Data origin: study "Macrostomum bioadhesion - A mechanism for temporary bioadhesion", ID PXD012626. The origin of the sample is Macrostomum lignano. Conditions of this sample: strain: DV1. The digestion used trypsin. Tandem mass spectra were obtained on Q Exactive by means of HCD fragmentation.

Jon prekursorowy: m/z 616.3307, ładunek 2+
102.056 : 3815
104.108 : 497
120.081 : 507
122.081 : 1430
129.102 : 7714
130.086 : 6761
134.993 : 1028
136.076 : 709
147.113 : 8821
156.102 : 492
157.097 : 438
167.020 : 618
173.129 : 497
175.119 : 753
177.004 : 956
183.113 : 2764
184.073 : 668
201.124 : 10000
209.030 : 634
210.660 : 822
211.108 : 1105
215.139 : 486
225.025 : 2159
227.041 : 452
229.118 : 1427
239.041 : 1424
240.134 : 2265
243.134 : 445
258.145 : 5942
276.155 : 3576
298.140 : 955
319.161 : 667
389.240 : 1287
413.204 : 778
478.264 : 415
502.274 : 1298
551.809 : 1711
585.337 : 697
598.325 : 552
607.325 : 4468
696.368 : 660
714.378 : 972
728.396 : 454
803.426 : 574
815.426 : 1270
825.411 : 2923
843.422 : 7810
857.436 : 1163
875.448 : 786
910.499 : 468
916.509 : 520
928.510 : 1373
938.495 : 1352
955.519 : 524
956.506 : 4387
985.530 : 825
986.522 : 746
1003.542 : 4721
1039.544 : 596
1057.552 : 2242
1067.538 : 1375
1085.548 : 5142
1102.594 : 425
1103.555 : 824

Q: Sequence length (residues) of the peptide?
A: Length: 10 residues.

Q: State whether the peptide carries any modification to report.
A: No.

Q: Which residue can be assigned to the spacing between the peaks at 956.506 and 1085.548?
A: The gap equals 129.042 and corresponds to glutamate (E), which has a residue mass of 129.043.

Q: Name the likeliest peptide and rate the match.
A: EVSLREEIEK
Est. probability: 99%

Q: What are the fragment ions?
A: 102.056 a1; 129.102 y1-H2O; 130.086 y1-NH3; 147.113 y1; 201.124 a2; 211.108 b2-H2O; 215.139 internal EI-CO; 229.118 b2; 243.134 internal EI; 258.145 y2-H2O; 276.155 y2; 298.140 b3-H2O; 389.240 y3; 413.204 b7-H2O(2+); 502.274 y8(2+); 551.809 y9(2+); 585.337 b5; 607.325 p-H2O(2+); 696.368 b6-H2O; 714.378 b6; 803.426 y6; 815.426 a7; 825.411 b7-H2O; 843.422 b7; 916.509 y7; 928.510 a8; 938.495 b8-H2O; 956.506 b8; 985.530 y8-H2O; 986.522 y8-NH3; 1003.542 y8; 1057.552 a9; 1067.538 b9-H2O; 1085.548 b9

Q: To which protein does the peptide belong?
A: Thymosin beta (BOX15_Mlig016979g1, A0A267DFY6), residues 46 to 55.

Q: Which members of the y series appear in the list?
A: y1, y2, y3, y6, y7, y8 and y9.

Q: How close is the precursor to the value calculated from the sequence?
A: Calculation gives m/z 616.3301, hence an error of +1.0 ppm.

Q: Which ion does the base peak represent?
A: Ion a2 is the peak at m/z 201.124: the first 2 residues (EV), charge 1+, minus CO.